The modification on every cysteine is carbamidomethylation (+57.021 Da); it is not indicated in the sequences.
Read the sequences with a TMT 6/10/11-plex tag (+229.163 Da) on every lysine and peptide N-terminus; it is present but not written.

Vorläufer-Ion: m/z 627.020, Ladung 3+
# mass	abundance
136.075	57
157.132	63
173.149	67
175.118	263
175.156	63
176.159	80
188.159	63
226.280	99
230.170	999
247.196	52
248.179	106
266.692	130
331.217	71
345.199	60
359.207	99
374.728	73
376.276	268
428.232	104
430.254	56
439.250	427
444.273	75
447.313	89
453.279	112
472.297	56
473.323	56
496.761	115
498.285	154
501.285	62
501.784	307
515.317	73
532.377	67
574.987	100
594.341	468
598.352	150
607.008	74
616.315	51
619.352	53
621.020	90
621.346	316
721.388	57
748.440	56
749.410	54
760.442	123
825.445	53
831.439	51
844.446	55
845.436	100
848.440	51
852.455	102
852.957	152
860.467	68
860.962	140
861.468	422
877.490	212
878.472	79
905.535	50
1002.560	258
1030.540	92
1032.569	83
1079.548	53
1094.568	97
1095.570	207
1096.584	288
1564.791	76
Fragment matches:
175.12	y1 +R
532.38	y2 +K
266.69	y2^2
331.22	y3^2 +E
748.44	y4 +S
374.73	y4^2
877.49	y5 +E
439.25	y5^2
496.76	y6^2 +N(deam)
444.27	b4^2
1002.56	b5 +N(deam)
501.78	b5^2
860.47	y5-17
844.45	b9-17^2
621.02	precursor-18^3
621.35	precursor-17^3
230.17	cleaved tag
Candidate: GKNEN(deam)ESEKR
Estimated probability: 99%
PTMs: deamidation on N5
Molecular formula: C70[13C]12H138N19[15N]3O27
Monoisotopic mass: 1878.0415 Da
Matched intensity: 41%
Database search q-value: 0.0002
Order taken from the database: G1-E4

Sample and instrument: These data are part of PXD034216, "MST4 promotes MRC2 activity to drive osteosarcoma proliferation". The sample derives from Homo sapiens. Sample details: strain: SaOS-2; material: osteosarcoma cells; tmt mix: MST4 overexpression and empty vector control, three replicates each. The digest was prepared with trypsin. Fragmentation by HCD; spectra measured on Orbitrap Fusion.